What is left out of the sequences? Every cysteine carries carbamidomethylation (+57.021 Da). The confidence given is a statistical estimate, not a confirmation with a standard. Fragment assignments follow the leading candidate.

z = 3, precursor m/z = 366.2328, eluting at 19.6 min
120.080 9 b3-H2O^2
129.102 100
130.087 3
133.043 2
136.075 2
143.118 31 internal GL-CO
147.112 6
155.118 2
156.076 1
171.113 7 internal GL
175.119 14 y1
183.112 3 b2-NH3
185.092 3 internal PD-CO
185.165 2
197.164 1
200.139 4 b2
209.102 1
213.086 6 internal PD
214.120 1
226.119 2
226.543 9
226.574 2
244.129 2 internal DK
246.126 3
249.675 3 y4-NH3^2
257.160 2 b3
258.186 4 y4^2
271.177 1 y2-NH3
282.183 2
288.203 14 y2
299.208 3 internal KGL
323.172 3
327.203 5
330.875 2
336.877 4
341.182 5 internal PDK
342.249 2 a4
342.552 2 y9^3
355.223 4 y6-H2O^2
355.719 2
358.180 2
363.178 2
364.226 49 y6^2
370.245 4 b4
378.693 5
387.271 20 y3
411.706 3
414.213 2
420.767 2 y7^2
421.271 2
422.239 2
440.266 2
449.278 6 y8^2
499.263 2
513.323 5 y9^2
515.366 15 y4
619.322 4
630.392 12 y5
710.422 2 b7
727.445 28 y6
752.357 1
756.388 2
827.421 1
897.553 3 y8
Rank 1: AKGLPDKVIR
Probability correct: 99%
PTMs: none
Chemical formula: C49H89N15O13
Monoisotopic mass: 1095.6764 Da
Precursor mass error: +0.1 ppm
Share of listed intensity explained: 59%
Source protein: ABC transporter permease (CBS1_04835, A0ABX5QSH0)
Protein's organism: Fervidobacterium changbaicum
Observed mass: 1095.677 Da
Stretches of unproven order: none

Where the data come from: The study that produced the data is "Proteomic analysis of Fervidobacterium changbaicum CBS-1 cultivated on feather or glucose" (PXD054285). The sample originates from Fervidobacterium changbaicum. Sample conditions: strain: CBS-1; genome: CP026721. Digestion of the proteins employed trypsin. Note that the instrument was Orbitrap Exploris 480.